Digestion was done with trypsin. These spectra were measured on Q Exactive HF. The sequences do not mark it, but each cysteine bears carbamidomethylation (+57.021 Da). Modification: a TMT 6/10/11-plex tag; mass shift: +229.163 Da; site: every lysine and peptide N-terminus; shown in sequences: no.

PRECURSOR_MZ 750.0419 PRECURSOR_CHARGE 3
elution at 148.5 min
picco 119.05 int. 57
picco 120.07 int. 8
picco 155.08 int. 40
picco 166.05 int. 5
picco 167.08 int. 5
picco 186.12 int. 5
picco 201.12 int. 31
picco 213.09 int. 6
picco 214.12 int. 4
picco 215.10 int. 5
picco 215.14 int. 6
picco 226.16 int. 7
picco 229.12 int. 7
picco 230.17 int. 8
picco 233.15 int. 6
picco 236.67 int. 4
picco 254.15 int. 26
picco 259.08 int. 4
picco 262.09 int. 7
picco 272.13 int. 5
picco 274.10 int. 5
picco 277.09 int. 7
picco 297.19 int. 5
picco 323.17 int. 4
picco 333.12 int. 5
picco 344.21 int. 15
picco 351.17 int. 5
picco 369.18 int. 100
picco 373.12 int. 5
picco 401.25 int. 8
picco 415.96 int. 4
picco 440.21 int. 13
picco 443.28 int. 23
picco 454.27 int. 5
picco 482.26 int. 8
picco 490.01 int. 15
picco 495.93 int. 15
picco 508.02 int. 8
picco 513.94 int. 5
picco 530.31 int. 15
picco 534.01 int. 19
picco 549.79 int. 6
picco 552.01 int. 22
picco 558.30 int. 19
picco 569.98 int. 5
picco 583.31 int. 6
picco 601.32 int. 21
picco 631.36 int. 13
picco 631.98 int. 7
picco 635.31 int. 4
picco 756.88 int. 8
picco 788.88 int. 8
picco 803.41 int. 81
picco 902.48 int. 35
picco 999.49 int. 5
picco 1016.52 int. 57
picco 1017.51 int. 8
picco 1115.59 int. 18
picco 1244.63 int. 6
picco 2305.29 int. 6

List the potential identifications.
NVSTGDVNVEM(ox)NAAPGVDLT
How sure: 0.99

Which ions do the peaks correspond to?
120.07,y1
215.14,y2-H2O
230.17,whole tag
233.15,y2
254.15,internal PGV
272.13,internal GDV
274.10,internal TGD
333.12,internal M(ox)NA
344.21,b1
369.18,internal PGVD
443.28,b2
482.26,internal PGVDL
530.31,b3
583.31,y6-H2O
601.32,y6
631.36,b4
803.41,b6
902.48,b7
1016.52,b8
1115.59,b9
1244.63,b10